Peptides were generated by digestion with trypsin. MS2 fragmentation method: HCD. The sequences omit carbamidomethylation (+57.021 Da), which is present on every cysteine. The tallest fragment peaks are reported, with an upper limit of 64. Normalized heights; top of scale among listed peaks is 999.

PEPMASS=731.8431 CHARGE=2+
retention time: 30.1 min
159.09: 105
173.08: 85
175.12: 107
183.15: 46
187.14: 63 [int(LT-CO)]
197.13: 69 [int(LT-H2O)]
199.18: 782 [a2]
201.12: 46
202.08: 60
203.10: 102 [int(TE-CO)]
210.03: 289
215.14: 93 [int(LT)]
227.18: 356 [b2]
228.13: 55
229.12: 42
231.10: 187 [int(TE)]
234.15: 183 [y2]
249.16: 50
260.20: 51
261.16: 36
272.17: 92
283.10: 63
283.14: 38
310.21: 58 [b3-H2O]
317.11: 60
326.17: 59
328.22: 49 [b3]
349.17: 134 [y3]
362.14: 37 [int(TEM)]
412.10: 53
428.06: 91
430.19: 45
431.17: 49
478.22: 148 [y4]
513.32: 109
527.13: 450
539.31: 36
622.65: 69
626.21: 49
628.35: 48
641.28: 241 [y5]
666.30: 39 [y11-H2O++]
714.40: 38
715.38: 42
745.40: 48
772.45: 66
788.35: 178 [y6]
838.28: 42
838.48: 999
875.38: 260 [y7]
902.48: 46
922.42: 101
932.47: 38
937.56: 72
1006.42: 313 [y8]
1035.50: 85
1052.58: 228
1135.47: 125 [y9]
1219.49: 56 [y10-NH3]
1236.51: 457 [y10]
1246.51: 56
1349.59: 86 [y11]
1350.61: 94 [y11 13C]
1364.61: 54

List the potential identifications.
#1 ILTEMSFYEDSK (confidence 99%)